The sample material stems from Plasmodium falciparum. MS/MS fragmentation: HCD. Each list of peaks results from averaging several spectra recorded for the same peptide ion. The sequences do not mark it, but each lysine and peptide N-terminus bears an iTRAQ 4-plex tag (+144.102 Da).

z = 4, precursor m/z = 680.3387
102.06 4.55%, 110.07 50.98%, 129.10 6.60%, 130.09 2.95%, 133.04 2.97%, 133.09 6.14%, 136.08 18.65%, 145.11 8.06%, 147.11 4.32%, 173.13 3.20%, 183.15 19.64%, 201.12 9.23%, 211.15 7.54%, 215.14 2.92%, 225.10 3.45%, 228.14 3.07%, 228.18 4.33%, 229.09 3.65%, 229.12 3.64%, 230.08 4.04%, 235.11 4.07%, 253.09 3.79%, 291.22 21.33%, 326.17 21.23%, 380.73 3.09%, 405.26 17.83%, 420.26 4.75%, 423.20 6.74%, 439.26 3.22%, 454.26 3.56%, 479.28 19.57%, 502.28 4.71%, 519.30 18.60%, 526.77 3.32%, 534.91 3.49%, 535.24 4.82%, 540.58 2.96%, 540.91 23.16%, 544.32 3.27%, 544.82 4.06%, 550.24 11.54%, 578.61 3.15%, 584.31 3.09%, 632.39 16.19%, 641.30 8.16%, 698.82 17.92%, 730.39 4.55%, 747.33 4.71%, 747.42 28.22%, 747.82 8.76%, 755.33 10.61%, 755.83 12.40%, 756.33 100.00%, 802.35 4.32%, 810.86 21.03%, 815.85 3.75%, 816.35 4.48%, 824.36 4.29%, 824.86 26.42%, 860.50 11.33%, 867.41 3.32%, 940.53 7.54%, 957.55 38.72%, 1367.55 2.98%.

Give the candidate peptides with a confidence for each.
YDENNKNDDDHIPLDLNNK
Confidence in the match: 99%
Runners-up: none in contention

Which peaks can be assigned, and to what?
imm(E) = 102.06, imm(H) = 110.07, imm(Y) = 136.08, intact tag = 145.11, int(IP-CO) = 183.15, int(LD-CO) = 201.12, int(IP) = 211.15, int(DH-CO) = 225.10, int(LN) = 228.14, int(NN) = 229.09, int(LD) = 229.12, int(ND) = 230.08, int(DH) = 253.09, y1 = 291.22, int(PLD) = 326.17, y2 = 405.26, b2 = 423.20, int(IPLD) = 439.26, y7 2+ = 479.28, y3-NH3 = 502.28, y3 = 519.30, b6 2+ = 526.77, b11 3+ = 550.24, y4 = 632.39, b8 2+ = 641.30, b9 2+ = 698.82, y5-NH3 = 730.39, b10-H2O 2+ = 747.33, y5 = 747.42, b10-NH3 2+ = 747.82, b10 2+ = 756.33, b11-H2O 2+ = 815.85, b11-NH3 2+ = 816.35, b11 2+ = 824.86, y6 = 860.50, y7-NH3 = 940.53, y7 = 957.55

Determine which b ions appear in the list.
b2, b6, b8, b9, b10 and b11.

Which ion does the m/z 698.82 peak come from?
The ion observed at m/z 698.82 is b9 2+. It represents the first 9 residues (YDENNKNDD), charge 2+.